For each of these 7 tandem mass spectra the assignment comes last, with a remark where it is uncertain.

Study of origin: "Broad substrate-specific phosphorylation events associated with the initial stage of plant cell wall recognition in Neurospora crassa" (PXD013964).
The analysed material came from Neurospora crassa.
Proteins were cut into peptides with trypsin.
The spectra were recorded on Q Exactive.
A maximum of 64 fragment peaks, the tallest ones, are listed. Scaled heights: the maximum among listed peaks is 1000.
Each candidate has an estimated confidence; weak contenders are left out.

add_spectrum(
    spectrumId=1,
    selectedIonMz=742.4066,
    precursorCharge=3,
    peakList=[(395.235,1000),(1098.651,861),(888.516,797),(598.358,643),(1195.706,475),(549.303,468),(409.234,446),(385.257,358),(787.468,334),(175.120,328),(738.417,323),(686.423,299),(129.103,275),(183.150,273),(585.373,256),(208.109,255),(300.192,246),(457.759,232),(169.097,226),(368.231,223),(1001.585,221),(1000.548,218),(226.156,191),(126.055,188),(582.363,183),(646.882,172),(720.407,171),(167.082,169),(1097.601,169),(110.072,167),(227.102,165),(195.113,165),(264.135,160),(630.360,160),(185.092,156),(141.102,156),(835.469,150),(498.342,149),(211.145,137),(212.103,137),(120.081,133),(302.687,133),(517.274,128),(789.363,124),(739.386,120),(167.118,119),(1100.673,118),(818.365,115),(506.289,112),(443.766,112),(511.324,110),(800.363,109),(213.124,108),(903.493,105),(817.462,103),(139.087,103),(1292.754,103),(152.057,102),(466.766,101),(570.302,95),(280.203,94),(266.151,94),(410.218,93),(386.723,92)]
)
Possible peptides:
#1 KPSVVASS(ph)PPPPITTTSIPIR, 55%
#2 KPSVVAS(ph)SPPPPITTTSIPIR, 45%
Source protein: Uncharacterized protein (NCU04590, Q1K651)
Precursor neutral mass: 2224.198 Da
Labelled peaks, taking the likeliest candidate: internal PS-H2O = 167.082; internal PP-CO = 167.118; y1+ = 175.120; internal PI-CO = 183.150; internal PS = 185.092; internal PP = 195.113; internal PI = 211.145; b2+ = 226.156; y3-NH3+ = 368.231; y3+ = 385.257; b4-NH3+ = 395.235; b10-H3PO4++ = 466.766; y4+ = 498.342; b5+ = 511.324; b6+ = 582.363; y5+ = 585.373; y11++ = 598.358; y12++ = 646.882; y6+ = 686.423; b8-H3PO4+ = 738.417; y7+ = 787.468; b9-H3PO4+ = 835.469; y8+ = 888.516; y10+ = 1098.651; y11+ = 1195.706; y12+ = 1292.754

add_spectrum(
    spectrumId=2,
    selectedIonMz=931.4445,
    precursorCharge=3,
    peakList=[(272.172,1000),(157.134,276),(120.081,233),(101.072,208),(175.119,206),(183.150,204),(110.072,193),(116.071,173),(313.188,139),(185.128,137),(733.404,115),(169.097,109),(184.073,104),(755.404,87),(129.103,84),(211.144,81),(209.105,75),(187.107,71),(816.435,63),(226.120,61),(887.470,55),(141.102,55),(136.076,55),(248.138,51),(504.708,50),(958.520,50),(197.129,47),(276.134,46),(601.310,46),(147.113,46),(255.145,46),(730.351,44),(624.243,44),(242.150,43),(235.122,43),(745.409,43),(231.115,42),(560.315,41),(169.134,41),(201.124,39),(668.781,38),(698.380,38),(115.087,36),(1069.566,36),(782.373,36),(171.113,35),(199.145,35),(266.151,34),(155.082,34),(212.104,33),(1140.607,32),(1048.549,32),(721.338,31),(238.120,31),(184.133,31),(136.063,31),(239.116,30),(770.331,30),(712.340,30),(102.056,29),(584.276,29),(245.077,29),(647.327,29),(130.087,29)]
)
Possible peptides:
#1 HAS(ph)RNSFQSTSAAGGLANSLGPTIDPR, 40%
#2 HASRNS(ph)FQSTSAAGGLANSLGPTIDPR, 40%
#3 HASRNSFQSTS(ph)AAGGLANSLGPTIDPR, 5%
#4 none of these, 15%
Source protein: Exocyst complex component SEC5 (sec5, Q7S9K7)
Precursor neutral mass: 2791.312 Da
Labelled peaks, taking the likeliest candidate: imm. Q = 101.072; imm. H = 110.072; imm. F = 120.081; internal GP = 155.082; internal LA-CO = 157.134; internal GL = 171.113; y1+ = 175.119; internal LA = 185.128; internal SL = 201.124; b2+ = 209.105; internal GLA = 242.150; internal FQ-CO = 248.138; y2-NH3+ = 255.145; y2+ = 272.172; internal FQ = 276.134; b8++ = 504.708; b12-H2O++ = 668.781; y6+ = 698.380; b15-H3PO4++ = 721.338; y7+ = 755.404; b15++ = 770.331; b7-H3PO4+ = 782.373; y10+ = 1069.566; y11+ = 1140.607

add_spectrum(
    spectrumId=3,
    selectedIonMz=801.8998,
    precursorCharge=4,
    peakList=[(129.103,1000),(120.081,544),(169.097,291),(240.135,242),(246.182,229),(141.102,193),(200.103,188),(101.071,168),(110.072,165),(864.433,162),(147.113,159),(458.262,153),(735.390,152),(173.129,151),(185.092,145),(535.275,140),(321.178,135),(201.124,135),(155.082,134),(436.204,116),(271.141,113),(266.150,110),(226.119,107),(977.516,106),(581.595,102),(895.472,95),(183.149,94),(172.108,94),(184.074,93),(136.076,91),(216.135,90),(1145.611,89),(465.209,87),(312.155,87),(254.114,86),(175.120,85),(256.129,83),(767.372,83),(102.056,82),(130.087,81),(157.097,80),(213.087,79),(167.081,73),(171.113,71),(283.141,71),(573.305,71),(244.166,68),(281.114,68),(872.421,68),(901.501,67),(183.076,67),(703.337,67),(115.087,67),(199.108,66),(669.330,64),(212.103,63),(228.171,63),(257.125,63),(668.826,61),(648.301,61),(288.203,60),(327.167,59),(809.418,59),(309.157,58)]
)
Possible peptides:
#1 EKS(ph)PPGYHDGRPVIM(ox)VLSPAIESIVDSSK, 50%
#2 EKSPPGYHDGRPVIM(ox)VLS(ph)PAIESIVDSSK, 30%
#3 EKSPPGY(ph)HDGRPVIM(ox)VLSPAIESIVDSSK, 10%
Source protein: Uncharacterized protein (NCU07191, Q7RZ13)
Precursor neutral mass: 3203.570 Da
Labelled peaks, taking the likeliest candidate: a1+ = 102.056; imm. H = 110.072; y1-H2O+ = 129.103; y1-NH3+ = 130.087; imm. Y = 136.076; y1+ = 147.113; y2-H2O+ = 216.135; b2-H2O+ = 240.135; internal SPA = 256.129; y3+ = 321.178; b3-H3PO4+ = 327.167; y4+ = 436.204; y5+ = 535.275; y11++ = 573.305; y7+ = 735.390; y8+ = 864.433; y9+ = 977.516; y11+ = 1145.611

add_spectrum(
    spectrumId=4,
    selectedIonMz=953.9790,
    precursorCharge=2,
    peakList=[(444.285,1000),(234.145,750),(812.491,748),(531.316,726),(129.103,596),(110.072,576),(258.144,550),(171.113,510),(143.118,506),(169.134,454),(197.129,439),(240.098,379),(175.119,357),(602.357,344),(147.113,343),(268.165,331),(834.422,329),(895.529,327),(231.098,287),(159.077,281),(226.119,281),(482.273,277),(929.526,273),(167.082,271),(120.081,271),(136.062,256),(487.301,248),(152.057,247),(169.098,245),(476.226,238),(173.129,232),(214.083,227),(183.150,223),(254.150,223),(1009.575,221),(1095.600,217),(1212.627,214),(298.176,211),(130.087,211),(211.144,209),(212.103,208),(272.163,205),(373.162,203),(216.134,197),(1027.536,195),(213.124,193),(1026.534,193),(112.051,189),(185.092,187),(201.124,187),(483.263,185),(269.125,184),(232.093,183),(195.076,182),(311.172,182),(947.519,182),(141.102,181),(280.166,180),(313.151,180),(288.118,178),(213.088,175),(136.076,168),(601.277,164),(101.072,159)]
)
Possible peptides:
#1 AVTEGTQLNT(ph)PLASPLSK, 98%
Chemical formula: C79H136N21O31P
Intensity explained: 40%
Bond coverage: 8 of 17
Source protein: Helicase-like protein (NCU09097, Q7SFQ3)
Precursor neutral mass: 1905.943 Da
Labelled peaks: imm. Q = 101.072; y1-H2O+ = 129.103; y1-NH3+ = 130.087; a2+ = 143.118; y1+ = 147.113; b2+ = 171.113; y2-H2O+ = 216.134; y2+ = 234.145; b3-H2O+ = 254.150; b3+ = 272.163; internal SPL-H2O = 280.166; internal TEG = 288.118; internal SPL = 298.176; y4+ = 444.285; y5+ = 531.316; y6+ = 602.357; y8+ = 812.491; y9-H3PO4+ = 895.529; y10-H3PO4+ = 1009.575

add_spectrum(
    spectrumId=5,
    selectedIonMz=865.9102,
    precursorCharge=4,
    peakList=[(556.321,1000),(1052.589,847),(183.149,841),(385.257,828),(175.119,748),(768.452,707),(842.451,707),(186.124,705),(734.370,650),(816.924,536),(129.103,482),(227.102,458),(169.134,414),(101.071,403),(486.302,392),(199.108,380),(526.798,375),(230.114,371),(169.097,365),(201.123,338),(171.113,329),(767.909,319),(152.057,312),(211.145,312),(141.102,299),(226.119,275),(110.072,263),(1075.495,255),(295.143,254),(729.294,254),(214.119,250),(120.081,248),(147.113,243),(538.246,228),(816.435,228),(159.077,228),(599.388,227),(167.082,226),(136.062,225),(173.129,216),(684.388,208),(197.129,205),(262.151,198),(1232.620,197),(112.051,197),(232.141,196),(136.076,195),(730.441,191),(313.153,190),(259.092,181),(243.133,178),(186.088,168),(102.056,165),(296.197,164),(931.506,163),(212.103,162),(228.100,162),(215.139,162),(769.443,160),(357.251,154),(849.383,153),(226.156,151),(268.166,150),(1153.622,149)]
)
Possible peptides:
#1 S(ph)QHSMSAIGSGQASGTGSVASPELTPIGTQPANVR, 15%
#2 SQHSMSAIGS(ph)GQASGTGSVASPELTPIGTQPANVR, 10%
#3 SQHSMSAIGSGQASGTGSVAS(ph)PELTPIGTQPANVR, 10%
#4 SQHS(ph)MSAIGSGQASGTGSVASPELTPIGTQPANVR, 10%
#5 none of these, 55%
Precursor neutral mass: 3459.612 Da
Labelled peaks, taking the likeliest candidate: imm. Q = 101.071; imm. E = 102.056; imm. H = 110.072; y1+ = 175.119; internal PIG = 268.166; y10++ = 526.798; y5+ = 556.321; y6+ = 684.388; y8+ = 842.451; y10+ = 1052.589; y11+ = 1153.622; y26-H2O++ = 1232.620

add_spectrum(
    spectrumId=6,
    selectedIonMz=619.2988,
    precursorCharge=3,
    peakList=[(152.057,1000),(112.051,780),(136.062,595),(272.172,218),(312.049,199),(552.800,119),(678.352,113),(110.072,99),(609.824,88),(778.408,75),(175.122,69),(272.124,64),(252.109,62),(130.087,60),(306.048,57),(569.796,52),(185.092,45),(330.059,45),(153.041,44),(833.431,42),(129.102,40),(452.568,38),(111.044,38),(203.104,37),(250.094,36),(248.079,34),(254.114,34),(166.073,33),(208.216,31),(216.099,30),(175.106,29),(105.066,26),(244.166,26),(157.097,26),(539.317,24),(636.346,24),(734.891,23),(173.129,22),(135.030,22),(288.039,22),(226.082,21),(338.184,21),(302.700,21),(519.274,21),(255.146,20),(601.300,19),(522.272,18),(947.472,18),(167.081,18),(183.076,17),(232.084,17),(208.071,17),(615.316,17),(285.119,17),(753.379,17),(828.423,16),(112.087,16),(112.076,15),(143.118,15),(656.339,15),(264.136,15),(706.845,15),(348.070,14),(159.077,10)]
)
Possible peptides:
#1 TTSIHNPQSRPTPS(ph)PR, 75%
#2 TTSIHNPQSRPT(ph)PSPR, 15%
#3 TTSIHNPQS(ph)RPTPSPR, 5%
Source protein: Cyclin-domain-containing protein (NCU09288, Q7S0R1)
Precursor neutral mass: 1854.875 Da
Labelled peaks, taking the likeliest candidate: imm. H = 110.072; imm. R-NH3 = 112.087; a2+ = 175.106; y1+ = 175.122; b2-H2O+ = 185.092; b2+ = 203.104; y2-NH3+ = 255.146; b3-H2O+ = 272.124; y2+ = 272.172; internal SIH = 338.184; b5-H2O+ = 522.272; y10-H3PO4++ = 552.800; b11-H2O++ = 601.300; y11-H3PO4++ = 609.824; y6-H3PO4+ = 636.346; y12-H3PO4++ = 678.352; y13-H3PO4++ = 734.891; y14-H3PO4++ = 778.408

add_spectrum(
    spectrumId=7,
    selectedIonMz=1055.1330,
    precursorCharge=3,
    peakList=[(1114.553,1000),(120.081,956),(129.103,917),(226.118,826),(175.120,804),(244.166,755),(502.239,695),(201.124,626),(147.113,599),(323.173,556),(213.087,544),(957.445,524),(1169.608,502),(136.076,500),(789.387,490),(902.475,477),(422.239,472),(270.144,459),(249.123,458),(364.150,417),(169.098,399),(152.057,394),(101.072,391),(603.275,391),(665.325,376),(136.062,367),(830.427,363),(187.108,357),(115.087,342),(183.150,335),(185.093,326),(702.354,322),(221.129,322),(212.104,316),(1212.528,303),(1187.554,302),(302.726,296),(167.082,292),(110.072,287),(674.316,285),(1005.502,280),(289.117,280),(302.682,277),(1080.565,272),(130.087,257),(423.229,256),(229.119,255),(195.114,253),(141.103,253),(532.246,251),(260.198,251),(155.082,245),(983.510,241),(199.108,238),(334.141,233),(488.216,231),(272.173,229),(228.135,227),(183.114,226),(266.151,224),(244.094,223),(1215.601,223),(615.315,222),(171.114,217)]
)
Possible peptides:
#1 SVTFDAAPPQVNEYEMATPDLSSIGS(ph)NSR, 70%
#2 SVTFDAAPPQVNEYEMATPDLSSIGSNS(ph)R, 15%
Source protein: GTP binding protein (bud4, U9W4W6)
Precursor neutral mass: 3162.377 Da
Labelled peaks, taking the likeliest candidate: imm. Q = 101.072; imm. F = 120.081; imm. Y = 136.076; b2-H2O+ = 169.098; y1+ = 175.120; b2+ = 187.108; internal APP = 266.151; b3-H2O+ = 270.144; internal PPQ = 323.173; internal FDA = 334.141; internal TFD = 364.150; internal PPQV = 422.239; y5-H3PO4+ = 502.239; b5-H2O+ = 532.246; b6-H2O+ = 603.275; y6-H3PO4+ = 615.315; internal PPQVNE = 665.325; b7-H2O+ = 674.316; y7-H3PO4+ = 702.354; b8+ = 789.387; y9-H3PO4+ = 902.475; y11-H3PO4+ = 1114.553; y22-H3PO4++ = 1187.554; y11+ = 1212.528; y12-H3PO4+ = 1215.601